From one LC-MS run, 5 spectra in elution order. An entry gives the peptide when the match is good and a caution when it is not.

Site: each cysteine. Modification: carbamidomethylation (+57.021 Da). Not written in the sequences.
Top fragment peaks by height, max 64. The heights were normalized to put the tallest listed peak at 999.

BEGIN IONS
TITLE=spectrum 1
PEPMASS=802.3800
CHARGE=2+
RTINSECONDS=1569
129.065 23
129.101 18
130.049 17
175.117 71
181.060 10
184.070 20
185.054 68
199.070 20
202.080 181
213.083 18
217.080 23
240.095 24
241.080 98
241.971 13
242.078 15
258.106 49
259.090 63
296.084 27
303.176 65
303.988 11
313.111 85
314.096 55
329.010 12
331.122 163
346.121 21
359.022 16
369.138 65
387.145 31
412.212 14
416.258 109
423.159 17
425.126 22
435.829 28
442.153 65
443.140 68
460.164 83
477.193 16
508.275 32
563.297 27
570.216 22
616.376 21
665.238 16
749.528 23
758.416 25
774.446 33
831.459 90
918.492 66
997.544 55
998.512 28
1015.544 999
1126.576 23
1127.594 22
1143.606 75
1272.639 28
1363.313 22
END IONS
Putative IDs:
1. NSEEQPSGGTTVLQR as its M+1 isotope	90%
Cleavages seen: 11 of 14; Source protein: Angiomotin (AMOT, Q4VCS5); Position in protein: 3-17; Neutral mass: 1602.745 Da (M+1 peak)
Annotation: 175.12 is y1, 184.07 is b2-18, 185.05 is b2-17, 199.07 is int. SE-18, 202.08 is b2, 217.08 is int. SE, 240.10 is int. EQ-18, 241.08 is int. EE-18, 258.11 is int. EQ, 259.09 is int. EE, 303.18 is y2, 313.11 is b3-18, 314.10 is b3-17, 331.12 is b3, 346.12 is int. SEE, 369.14 is int. EEQ-18, 387.15 is int. EEQ, 416.26 is y3, 442.15 is b4-18, 443.14 is b4-17, 460.16 is b4, 508.28 is y10(2+), 563.30 is y11-18(2+), 570.22 is b5-18, 616.38 is y5, 774.45 is y7, 831.46 is y8, 918.49 is y9, 998.51 is y10-17, 1015.54 is y10, 1126.58 is y11-17, 1143.61 is y11, 1272.64 is y12

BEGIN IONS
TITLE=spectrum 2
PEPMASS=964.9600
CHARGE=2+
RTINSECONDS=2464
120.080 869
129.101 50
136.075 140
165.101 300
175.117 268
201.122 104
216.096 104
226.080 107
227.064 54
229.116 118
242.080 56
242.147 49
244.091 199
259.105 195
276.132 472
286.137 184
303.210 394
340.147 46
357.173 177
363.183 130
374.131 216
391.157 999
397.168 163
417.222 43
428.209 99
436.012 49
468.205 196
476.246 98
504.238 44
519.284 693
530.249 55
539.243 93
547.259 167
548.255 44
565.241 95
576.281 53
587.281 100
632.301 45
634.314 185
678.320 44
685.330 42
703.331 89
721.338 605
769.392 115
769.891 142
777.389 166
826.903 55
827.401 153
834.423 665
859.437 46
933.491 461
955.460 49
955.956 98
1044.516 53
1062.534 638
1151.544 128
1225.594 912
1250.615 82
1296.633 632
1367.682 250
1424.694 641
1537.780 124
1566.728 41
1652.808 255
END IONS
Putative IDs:
1. FQDLGAAYEVLSDSEKR as its M+1 isotope	90%
Cleavages seen: 14 of 16; Source protein: DnaJ homolog subfamily B member 11 (DNAJB11, Q9UBS4); Position in protein: 67-83; Neutral mass: 1927.905 Da (M+1 peak)
Annotation: 120.08 is F immonium, 136.08 is Y immonium, 175.12 is y1, 201.12 is int. LS, 216.10 is int. QD-28, 229.12 is int. DL, 242.15 is int. LGA, 244.09 is int. QD, 259.11 is b2-17, 276.13 is b2, 286.14 is int. DLG, 303.21 is y2, 357.17 is int. QDL, 374.13 is b3-17, 391.16 is b3, 476.25 is a4, 504.24 is b4, 519.28 is y4, 632.30 is b6, 634.31 is y5, 685.33 is b7-18, 703.33 is b7, 721.34 is y6, 769.39 is y14(2+), 769.89 is y14(2+) isotope, 826.90 is y15(2+), 827.40 is y15(2+) isotope, 834.42 is y7, 933.49 is y8, 955.46 is p-18(2+), 955.96 is p-17(2+), 1044.52 is y9-18, 1062.53 is y9, 1225.59 is y10, 1296.63 is y11, 1367.68 is y12, 1424.69 is y13, 1537.78 is y14, 1652.81 is y15

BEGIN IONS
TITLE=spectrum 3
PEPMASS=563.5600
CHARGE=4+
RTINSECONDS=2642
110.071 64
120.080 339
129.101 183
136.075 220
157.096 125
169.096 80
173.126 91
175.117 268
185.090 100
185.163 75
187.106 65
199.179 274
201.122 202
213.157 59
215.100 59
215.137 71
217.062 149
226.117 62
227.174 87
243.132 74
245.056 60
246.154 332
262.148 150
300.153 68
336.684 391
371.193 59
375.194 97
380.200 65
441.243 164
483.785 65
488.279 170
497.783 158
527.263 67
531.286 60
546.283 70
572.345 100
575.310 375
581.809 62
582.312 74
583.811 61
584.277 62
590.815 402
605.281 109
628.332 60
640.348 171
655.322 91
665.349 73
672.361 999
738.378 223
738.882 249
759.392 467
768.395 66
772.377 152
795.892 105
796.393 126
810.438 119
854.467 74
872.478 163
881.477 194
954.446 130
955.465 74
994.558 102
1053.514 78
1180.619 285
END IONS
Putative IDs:
1. LLSRPQDALEGVVLSPSLEAR as its M+1 isotope	90%
Cleavages seen: 14 of 20; Source protein: ATPase family AAA domain-containing protein 3A (ATAD3A, Q9NVI7); Position in protein: 307-327; Neutral mass: 2250.211 Da (M+1 peak)
Annotation: 129.10 is int. GV-28, 157.10 is int. GV, 173.13 is int. LS-28, 175.12 is y1, 185.09 is int. SP, 185.16 is int. VL-28, 199.18 is a2, 201.12 is int. LS, 213.16 is int. VL, 215.14 is int. LE-28, 226.12 is int. PQ, 227.17 is b2, 243.13 is int. LE, 246.15 is y2, 300.15 is int. DAL, 336.68 is y6(2+), 371.19 is y7-18(2+), 375.19 is y3, 380.20 is y7(2+), 441.24 is b8(2+), 488.28 is y4, 497.78 is b9(2+), 575.31 is y5, 581.81 is b11-18(2+), 582.31 is b11-18(2+) isotope, 590.82 is b11(2+), 640.35 is b12(2+), 672.36 is y6, 759.39 is y7, 810.44 is b7, 854.47 is y8-18, 872.48 is y8, 881.48 is b8, 994.56 is b9, 1180.62 is b11

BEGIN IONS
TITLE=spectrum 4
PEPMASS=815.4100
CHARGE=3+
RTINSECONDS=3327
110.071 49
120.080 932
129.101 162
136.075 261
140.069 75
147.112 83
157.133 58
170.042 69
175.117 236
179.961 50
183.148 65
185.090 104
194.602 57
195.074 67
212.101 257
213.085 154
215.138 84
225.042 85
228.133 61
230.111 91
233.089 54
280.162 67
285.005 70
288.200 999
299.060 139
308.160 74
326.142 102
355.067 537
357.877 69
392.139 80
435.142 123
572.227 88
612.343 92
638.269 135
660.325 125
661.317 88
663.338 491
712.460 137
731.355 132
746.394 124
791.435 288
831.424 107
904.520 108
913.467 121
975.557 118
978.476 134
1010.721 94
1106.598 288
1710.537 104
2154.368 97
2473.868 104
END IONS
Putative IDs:
1. QTLFEDSFQQIMALKPYDLR as its M+1 isotope	50%
2. QTLFEDSFQ(deam)QIMALKPYDLR	20%
3. QTLFEDSFQQ(deam)IMALKPYDLR	20%
Source protein: NEDD4-like E3 ubiquitin-protein ligase WWP1 (WWP1, Q9H0M0); Position in protein: 574-593; Neutral mass: 2443.208 Da (M+1 peak)
Annotation (top candidate): 120.08 is F immonium, 136.08 is Y immonium, 175.12 is y1, 212.10 is b2-18, 213.09 is b2-17, 215.14 is int. TL, 230.11 is b2, 288.20 is y2, 392.14 is int. FED, 663.34 is y5, 791.44 is y6, 904.52 is y7, 975.56 is y8, 1106.60 is y9

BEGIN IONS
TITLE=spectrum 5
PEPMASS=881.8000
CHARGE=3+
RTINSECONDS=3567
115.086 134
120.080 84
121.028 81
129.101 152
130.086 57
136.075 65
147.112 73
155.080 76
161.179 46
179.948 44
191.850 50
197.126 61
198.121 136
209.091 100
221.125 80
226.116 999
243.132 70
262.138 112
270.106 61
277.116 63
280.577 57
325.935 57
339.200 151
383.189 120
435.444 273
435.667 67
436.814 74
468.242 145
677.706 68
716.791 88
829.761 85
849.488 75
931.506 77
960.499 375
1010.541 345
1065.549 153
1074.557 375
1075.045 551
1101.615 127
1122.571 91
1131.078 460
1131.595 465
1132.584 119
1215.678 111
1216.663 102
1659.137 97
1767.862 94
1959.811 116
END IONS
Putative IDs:
1. GVPQIEVTFEIDVNGILRVTAEDK as its M+1 isotope	55%
2. GVPQ(deam)IEVTFEIDVNGILRVTAEDK	20%
3. GVPQIEVTFEIDVN(deam)GILRVTAEDK	10%
Source protein: Endoplasmic reticulum chaperone BiP (HSPA5, P11021); Position in protein: 493-516; Neutral mass: 2642.378 Da (M+1 peak)
Annotation (top candidate): 120.08 is F immonium, 129.10 is a2, 130.09 is y1-17, 147.11 is y1, 262.14 is y2, 339.20 is int. PQI, 468.24 is int. PQIE, 931.51 is y8, 960.50 is y17(2+), 1065.55 is y19-18(2+), 1074.56 is y19(2+), 1101.62 is y10, 1122.57 is y20-17(2+)

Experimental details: The sample analysed here came from Homo sapiens. Proteolysis: trypsin. The fragmentation method was HCD.